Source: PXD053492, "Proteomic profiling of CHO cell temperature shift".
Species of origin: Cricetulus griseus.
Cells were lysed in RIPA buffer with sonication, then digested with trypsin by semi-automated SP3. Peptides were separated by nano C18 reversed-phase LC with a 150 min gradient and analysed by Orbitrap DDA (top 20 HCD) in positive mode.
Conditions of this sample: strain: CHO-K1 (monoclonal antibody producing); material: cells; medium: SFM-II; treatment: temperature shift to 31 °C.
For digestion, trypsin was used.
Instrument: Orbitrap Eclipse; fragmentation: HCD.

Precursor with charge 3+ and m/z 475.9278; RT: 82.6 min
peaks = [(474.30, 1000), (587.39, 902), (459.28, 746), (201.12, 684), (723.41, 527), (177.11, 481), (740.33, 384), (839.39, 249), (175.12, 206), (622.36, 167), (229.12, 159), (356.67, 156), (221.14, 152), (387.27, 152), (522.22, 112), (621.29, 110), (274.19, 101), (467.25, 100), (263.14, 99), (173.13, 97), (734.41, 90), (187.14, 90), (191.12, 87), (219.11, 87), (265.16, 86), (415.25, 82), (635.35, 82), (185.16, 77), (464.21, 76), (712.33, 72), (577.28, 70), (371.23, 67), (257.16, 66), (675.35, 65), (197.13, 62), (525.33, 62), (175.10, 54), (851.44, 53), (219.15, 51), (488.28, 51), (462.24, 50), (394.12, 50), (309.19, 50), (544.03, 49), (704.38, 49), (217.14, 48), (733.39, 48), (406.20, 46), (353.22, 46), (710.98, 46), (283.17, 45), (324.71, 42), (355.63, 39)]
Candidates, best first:
  AFKDDYVISLVR (confidence 0.99)
Mods: none
Elemental formula: C66H104N16O19
Monoisotopic mass: 1424.7664 Da
Error: -3.4 ppm
Share of listed intensity explained: 41%
Cleavages seen: 8 of 11
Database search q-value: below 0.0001
Order taken from the database: A1-F2, K3-D4, D5-Y6
Assigned peaks:
y1 175.12
a2 191.12
b2 219.11
y2-NH3 257.16
y2 274.19
y3 387.27
int. DDY 394.12
b4 462.24
y4 474.30
int. KDDY 522.22
y5 587.39
a6 712.33
b6 740.33
b7 839.39